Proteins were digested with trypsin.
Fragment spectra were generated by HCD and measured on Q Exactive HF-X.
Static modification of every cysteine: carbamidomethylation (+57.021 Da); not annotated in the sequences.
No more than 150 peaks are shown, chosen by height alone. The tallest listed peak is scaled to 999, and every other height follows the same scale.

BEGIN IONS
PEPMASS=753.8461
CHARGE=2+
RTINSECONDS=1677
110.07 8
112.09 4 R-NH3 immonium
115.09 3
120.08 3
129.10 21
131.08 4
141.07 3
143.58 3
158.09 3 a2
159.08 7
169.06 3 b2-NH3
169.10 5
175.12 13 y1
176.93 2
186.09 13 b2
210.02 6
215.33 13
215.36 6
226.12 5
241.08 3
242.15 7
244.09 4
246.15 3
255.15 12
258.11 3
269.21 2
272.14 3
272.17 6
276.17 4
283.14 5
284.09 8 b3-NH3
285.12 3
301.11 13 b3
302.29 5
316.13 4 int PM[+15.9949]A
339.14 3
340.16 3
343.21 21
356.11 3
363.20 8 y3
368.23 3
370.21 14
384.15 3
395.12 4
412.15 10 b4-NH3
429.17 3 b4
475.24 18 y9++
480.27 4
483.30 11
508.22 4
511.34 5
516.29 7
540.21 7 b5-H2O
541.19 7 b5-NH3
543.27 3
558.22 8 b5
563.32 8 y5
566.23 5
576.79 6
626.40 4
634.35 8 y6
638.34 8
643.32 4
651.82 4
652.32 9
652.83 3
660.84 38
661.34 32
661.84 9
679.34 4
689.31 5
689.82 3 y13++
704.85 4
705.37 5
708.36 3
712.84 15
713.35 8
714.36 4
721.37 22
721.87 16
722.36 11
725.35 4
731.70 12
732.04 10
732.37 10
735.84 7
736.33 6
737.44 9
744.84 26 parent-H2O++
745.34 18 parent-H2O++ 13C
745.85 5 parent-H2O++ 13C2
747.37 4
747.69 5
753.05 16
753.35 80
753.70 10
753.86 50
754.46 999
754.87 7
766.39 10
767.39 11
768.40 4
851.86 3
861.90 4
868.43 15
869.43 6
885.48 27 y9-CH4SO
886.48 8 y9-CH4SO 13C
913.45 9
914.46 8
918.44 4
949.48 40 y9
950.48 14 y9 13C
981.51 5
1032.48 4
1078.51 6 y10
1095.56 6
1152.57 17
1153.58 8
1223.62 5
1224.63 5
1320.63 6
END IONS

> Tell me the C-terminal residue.
That is arginine (R).

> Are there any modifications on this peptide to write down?
Yes. Modification entry: oxidation on M7.

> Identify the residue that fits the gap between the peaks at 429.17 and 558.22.
The difference is 129.05, which corresponds to glutamate (E), residue mass 129.04.

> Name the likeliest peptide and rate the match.
QGDQEPM[+15.9949]AATVSTR
Match probability: 0.99
Probable second peptide in the scan: ANPAGNLTESAHPAR (2+, m/z 753.38): y2 246.15, b3 283.14, y3 343.21, y4 480.27, y6 638.34, y9 981.51